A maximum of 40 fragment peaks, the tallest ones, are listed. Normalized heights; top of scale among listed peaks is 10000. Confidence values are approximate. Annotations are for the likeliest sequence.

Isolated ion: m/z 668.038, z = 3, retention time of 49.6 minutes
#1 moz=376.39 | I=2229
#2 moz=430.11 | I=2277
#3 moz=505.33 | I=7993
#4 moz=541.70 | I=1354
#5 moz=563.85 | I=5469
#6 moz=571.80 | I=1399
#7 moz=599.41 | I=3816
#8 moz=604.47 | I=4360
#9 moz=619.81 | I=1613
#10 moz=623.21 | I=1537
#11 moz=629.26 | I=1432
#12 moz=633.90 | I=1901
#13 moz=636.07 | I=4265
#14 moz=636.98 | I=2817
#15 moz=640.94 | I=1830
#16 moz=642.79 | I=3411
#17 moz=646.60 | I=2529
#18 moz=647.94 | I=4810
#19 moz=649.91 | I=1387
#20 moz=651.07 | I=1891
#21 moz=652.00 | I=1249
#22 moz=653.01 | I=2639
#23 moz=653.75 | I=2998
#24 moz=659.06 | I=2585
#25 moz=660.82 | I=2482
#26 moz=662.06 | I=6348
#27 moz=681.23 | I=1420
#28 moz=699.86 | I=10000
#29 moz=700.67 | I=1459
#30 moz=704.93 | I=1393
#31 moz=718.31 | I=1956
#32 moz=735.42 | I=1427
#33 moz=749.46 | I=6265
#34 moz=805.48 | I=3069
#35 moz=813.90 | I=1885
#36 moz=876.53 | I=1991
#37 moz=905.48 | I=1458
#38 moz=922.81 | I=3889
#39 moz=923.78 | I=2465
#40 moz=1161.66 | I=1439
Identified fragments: 376.39 -> y1 | 505.33 -> y2 | 563.85 -> b9²⁺ | 599.41 -> b10²⁺ | 604.47 -> y3 or y9²⁺ | 633.90 -> b11-H2O²⁺ | 642.79 -> b11²⁺ | 653.01 -> y10²⁺ | 662.06 -> prec-H2O³⁺ | 681.23 -> y11²⁺ | 699.86 -> b12²⁺ | 718.31 -> y4 | 749.46 -> b13²⁺ | 805.48 -> y5 | 813.90 -> b14²⁺ | 876.53 -> y6
Best candidate: (+229.16)-RTPGGPTTEASNVQ(+0.98)K(+229.16)
Est. probability: 99%
Modifications: a TMT 6/10/11-plex tag on the N-terminus, deamidation on Q14 and a TMT 6/10/11-plex tag on K15; Matched intensity: 55%; Backbone bonds with an ion: 8 of 14; Protein: Phosphate transport (Pho88) (PAPYR_6859, A0ABQ8UEA4); Position in protein: 898-912; Organism: Paratrimastix pyriformis; Measured neutral mass: 2001.092 Da

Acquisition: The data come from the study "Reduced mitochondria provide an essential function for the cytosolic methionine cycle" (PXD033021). Sampled organism(s): Paratrimastix pyriformis. Sample conditions: material: cells; tmt channels: differential centrifugation subcellular fractions (LOPIT). Protein cleavage by trypsin. For these measurements the instrument was Orbitrap Fusion and fragmentation was done by CID. The fragment scans are low resolution (about ±0.5 m/z).